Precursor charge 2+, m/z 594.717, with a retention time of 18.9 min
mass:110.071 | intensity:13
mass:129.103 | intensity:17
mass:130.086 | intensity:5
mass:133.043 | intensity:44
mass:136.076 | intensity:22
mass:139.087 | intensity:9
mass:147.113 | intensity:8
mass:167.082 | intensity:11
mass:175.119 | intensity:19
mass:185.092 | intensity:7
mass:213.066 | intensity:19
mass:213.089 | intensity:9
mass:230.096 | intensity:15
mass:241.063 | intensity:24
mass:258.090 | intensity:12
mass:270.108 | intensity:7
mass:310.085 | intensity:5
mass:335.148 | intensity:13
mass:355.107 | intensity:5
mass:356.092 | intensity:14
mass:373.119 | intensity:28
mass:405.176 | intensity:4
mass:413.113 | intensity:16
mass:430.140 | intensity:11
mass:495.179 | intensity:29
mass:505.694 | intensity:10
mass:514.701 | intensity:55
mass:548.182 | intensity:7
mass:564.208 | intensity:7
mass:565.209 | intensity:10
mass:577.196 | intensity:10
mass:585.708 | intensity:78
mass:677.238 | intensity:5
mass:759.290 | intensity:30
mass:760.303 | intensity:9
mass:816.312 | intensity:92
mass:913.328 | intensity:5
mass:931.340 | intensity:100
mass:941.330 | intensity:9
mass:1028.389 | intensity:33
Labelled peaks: 175.119 y1 +R; 335.148 y2 +C[Carbamidomethyl]; 495.179 y3 +C[Carbamidomethyl]; 759.290 y5 +YT; 816.312 y6 +G; 931.340 y7 +D; 1028.389 y8 +P; 514.701 y8^2; 258.090 b2 +C[Carbamidomethyl]P; 373.119 b3 +D; 430.140 b4 +G; 913.328 y7-H2O; 505.694 y8-H2O^2; 355.107 b3-H2O; 133.043 a1; 230.096 a2; 585.708 precursor-H2O^2; 185.092 int PD-CO; 213.089 int PD; 270.108 int PDG; 136.076 Imm-Y
Candidate peptides:
#1 C[Carbamidomethyl]PDGYTC[Carbamidomethyl]C[Carbamidomethyl]R - near certain, 99%
PTMs: carbamidomethylation on C1, carbamidomethylation on C7 and carbamidomethylation on C8; Theoretical neutral mass: 1187.4158 Da; Matched intensity: 76%; Bond coverage: 7 of 8; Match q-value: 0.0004

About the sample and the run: Sampled organism(s): Scophthalmus maximus. Conditions of this sample: material: liver lipid droplets; time: 48 hours post-injection; treatment: PBS injection (control). Digested with trypsin. Instrument used: Q Exactive HF. Fragmentation used: HCD.